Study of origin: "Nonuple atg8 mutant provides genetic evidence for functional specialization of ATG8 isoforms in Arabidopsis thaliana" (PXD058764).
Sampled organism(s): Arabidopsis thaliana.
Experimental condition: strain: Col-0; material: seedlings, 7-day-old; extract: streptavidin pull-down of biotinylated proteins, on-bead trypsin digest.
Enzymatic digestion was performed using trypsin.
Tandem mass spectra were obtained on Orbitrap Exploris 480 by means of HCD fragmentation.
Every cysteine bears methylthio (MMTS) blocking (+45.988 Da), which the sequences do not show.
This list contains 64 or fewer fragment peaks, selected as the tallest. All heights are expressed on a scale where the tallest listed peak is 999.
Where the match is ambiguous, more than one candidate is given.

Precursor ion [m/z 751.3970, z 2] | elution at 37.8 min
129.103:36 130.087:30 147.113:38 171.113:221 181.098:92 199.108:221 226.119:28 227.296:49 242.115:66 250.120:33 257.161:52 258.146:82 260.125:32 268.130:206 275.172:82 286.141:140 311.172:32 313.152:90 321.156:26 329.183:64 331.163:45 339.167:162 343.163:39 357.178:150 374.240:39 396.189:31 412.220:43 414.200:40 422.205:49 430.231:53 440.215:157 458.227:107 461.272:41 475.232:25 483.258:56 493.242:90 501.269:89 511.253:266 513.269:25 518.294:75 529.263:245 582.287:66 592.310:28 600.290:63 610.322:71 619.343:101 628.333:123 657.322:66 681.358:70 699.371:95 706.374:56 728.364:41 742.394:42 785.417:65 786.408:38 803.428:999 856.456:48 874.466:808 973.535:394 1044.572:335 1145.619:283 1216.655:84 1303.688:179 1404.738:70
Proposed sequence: PTSATAVAPSTGSVQK
Reliability: very strong
Mods: none | Molecular formula: C63H108N18O24 | Calculated mass: 1500.7784 Da | Error: +0.7 ppm | Explained intensity: 88% | Bond coverage: 15 of 15 | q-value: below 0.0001 | Observed mass: 1500.779 Da | Order not fixed by the main ion series: none
Assigned peaks:
mz,ion
803.428,y8
874.466,y9
973.535,y10
1044.572,y11
1145.619,y12
511.253,b6-H2O
529.263,b6
171.113,a2
199.108,b2
268.130,b3-H2O
1303.688,y14
339.167,b4-H2O
440.215,b5-H2O
357.178,b4
286.141,b3
628.333,b7
458.227,b5
619.343,y6
699.371,b8
181.098,b2-H2O
501.269,y5-NH3
1216.655,y13
258.146,a3
275.172,y2
518.294,y5
610.322,b7-H2O
1404.738,y15
681.358,b8-H2O
242.115,int TSA-H2O
785.417,y8-H2O
329.183,a4
706.374,y7
430.231,a5
257.161,y2-H2O
856.456,y9-H2O
331.163,int SATA
742.394,parent-H2O++
461.272,y4
343.163,int PSTG
374.240,y3
786.408,y8-NH3
147.113,y1
129.103,y1-H2O
260.125,int TSA
130.087,y1-NH3